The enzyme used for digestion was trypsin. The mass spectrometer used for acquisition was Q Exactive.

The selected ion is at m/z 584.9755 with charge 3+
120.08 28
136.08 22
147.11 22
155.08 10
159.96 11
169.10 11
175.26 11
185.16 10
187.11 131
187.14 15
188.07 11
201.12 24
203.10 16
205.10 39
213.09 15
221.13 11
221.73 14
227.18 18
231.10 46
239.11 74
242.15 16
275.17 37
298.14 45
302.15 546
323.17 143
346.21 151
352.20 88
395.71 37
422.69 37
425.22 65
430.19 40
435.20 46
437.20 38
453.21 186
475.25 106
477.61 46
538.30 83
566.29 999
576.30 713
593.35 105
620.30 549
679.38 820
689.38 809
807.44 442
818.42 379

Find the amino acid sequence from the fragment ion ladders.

The precursor ion at m/z 584.9755 carries charge 3+, so its neutral mass is 1751.905 Da.

The y-ion series, read from the C-terminus, with a start of 19.018 (water plus a proton):
y1 147.11: +128.09 = K
y2 275.17: +128.06 = Q
y3 346.21: +71.04 = A
y4 475.25: +129.04 = E
y5 576.30: +101.05 = T
y6 689.38: +113.08 = L/I
y7 818.42: +129.04 = E
From the final y ion to the full peptide (MH+): 934.49 = a gap of unknown composition

b ions in order from the N-terminus, measured from a proton (1.007):
b(n) 453.21: +452.20 = a gap of unknown composition
b(n) 566.29: +113.08 = L/I
b(n) 679.38: +113.09 = L/I
b(n) 807.44: +128.06 = Q

The complement of y 818.42 lies 128.06 from b 807.44: Q

Sequence with mass gaps: [452.20]LLQQELTEAQK. Any L could be I.

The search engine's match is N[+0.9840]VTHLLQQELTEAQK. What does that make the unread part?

452.20: N[+0.9840]VTH, 452.202 by calculation
Peptide mass: 1751.905 Da (calculated).

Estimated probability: 0.98
Annotation: 147.11 y1+ | 275.17 y2+ | 346.21 y3+ | 475.25 y4+ | 576.30 y5+ | 689.38 y6+ | 818.42 y7+ | 453.21 b4+ | 566.29 b5+ | 679.38 b6+ | 807.44 b7+ | 298.14 b3-H2O+ | 435.20 b4-H2O+ | 395.71 b7-NH3++ | 187.11 a2+ | 425.22 a4+ | 538.30 a5+ | 201.12 int(VT) | 203.10 int(TE-CO) | 213.09 int(TE-H2O) | 227.18 int(LL) | 231.10 int(TE) | 239.11 int(TH) | 242.15 int(LQ) | 352.20 int(THL) | 430.19 int(TEAQ)